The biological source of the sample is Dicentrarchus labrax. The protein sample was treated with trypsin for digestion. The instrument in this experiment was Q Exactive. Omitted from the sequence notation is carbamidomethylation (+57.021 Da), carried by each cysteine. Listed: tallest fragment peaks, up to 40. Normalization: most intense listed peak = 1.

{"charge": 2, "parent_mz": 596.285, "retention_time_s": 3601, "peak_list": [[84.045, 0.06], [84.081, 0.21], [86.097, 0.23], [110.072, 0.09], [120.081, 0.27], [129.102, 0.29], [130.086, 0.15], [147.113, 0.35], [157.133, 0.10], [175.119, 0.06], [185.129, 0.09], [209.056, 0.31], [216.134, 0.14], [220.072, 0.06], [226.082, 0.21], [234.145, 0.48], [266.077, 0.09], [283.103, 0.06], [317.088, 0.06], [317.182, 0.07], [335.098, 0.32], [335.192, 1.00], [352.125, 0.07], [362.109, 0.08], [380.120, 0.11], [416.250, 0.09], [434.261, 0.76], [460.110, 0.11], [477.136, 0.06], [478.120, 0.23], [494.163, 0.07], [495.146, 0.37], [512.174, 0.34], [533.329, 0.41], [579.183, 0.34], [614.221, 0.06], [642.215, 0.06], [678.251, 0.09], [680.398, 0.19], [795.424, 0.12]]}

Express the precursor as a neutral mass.
Neutral mass = 2 × (m/z − 1.00728) = 1190.555 Da.

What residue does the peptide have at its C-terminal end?
Lysine, symbol K.

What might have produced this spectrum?
(-17.03)-QNGNDFVVTSK
Confidence in the match: 0.99

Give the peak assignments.
335.19 y3 | 434.26 y4 | 234.15 y2 | 533.33 y5 | 495.15 b5-NH3 | 147.11 y1 | 512.17 b5 | 209.06 b2-NH3 | 129.10 y1-H2O | 120.08 immonium F | 84.08 immonium K-NH3 | 226.08 b2 | 680.40 y6 | 130.09 y1-NH3 | 216.13 y2-H2O | 795.42 y7 | 380.12 b4-NH3 | 266.08 b3-NH3 | 416.25 y4-H2O | 317.18 y3-H2O | 494.16 b5-H2O | 84.05 a1 | 283.10 b3 | 642.22 b6-NH3